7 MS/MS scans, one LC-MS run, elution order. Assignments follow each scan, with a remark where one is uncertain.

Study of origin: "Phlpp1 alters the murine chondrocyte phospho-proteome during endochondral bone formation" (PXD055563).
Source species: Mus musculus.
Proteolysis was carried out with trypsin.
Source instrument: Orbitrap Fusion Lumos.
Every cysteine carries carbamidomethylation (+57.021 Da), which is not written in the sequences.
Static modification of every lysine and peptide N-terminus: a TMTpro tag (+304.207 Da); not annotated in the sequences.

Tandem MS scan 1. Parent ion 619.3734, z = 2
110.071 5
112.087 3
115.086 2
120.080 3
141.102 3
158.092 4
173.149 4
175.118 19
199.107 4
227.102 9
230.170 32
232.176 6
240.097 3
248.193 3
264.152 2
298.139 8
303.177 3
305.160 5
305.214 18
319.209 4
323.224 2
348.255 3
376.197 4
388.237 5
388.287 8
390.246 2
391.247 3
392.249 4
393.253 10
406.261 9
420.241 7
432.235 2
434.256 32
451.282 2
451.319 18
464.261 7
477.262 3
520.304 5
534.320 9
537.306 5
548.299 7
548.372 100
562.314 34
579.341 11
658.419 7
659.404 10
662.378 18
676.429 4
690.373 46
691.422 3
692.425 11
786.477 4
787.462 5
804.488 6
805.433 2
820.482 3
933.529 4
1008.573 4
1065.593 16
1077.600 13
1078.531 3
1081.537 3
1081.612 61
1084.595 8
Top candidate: no peptide assigned

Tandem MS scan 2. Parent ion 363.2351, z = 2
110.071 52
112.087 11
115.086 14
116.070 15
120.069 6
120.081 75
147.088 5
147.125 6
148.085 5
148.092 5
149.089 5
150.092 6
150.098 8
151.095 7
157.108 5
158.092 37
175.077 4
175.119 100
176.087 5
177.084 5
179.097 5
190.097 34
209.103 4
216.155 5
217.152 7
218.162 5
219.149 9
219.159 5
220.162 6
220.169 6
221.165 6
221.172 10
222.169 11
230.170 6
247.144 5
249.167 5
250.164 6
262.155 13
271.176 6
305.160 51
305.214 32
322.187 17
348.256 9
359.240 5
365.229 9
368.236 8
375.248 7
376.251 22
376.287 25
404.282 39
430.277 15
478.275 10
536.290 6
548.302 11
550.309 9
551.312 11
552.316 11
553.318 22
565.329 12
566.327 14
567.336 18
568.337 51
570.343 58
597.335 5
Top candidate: unknown

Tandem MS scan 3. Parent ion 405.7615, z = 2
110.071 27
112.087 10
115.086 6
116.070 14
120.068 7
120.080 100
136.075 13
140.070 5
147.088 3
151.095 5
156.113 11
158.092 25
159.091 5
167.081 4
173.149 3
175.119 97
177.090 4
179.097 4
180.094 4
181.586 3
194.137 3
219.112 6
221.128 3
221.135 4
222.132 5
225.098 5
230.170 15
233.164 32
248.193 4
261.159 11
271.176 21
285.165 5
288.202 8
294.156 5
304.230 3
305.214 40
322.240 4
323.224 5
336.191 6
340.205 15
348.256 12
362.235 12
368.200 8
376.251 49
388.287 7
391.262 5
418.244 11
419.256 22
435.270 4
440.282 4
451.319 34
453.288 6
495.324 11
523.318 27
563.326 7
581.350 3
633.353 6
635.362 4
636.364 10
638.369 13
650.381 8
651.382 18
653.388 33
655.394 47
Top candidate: unknown

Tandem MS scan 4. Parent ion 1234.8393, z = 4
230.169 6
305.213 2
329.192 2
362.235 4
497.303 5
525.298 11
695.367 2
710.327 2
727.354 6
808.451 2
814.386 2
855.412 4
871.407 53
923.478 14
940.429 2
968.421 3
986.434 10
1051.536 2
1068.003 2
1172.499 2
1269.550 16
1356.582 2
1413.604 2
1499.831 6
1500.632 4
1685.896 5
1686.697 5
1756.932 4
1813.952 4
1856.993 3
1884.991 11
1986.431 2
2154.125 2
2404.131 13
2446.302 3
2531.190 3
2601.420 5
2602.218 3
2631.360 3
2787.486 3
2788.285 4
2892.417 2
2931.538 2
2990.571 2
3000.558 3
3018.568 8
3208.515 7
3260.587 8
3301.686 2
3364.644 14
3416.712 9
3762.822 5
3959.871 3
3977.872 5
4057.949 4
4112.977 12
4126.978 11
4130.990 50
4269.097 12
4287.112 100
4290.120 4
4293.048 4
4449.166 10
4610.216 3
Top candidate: unassigned

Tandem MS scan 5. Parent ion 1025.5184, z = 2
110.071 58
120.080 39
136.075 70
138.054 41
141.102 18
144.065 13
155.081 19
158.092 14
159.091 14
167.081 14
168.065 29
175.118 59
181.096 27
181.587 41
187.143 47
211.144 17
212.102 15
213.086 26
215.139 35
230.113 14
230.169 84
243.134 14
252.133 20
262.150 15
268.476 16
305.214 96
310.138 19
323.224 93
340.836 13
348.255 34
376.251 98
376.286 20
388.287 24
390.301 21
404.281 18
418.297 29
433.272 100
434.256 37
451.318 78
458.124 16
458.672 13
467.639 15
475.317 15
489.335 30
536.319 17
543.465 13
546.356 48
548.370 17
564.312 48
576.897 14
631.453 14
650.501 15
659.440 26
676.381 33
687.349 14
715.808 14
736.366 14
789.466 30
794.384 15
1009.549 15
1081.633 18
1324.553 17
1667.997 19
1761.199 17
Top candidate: no reliable match

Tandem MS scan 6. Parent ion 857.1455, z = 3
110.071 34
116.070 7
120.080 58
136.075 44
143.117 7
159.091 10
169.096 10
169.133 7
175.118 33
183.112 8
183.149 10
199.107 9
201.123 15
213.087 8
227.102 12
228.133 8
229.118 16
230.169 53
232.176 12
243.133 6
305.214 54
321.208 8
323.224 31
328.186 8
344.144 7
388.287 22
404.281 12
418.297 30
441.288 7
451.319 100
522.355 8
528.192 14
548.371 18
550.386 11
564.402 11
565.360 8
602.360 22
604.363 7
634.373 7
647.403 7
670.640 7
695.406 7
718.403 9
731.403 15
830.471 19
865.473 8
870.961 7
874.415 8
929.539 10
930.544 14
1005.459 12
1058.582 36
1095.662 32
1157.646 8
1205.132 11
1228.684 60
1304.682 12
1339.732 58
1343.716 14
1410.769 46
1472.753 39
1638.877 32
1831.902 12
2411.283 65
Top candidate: no confident match

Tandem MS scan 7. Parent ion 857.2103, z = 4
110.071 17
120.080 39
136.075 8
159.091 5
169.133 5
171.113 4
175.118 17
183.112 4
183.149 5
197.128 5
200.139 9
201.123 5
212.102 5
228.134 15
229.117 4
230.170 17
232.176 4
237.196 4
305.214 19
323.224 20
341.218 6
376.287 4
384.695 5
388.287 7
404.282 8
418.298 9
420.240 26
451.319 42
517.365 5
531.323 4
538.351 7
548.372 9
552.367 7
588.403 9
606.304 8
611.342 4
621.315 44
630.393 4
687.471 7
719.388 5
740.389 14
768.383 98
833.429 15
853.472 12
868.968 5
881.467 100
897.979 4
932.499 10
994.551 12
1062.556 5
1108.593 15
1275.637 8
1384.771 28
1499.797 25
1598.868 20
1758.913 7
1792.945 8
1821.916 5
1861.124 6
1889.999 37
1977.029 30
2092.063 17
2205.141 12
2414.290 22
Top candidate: unassigned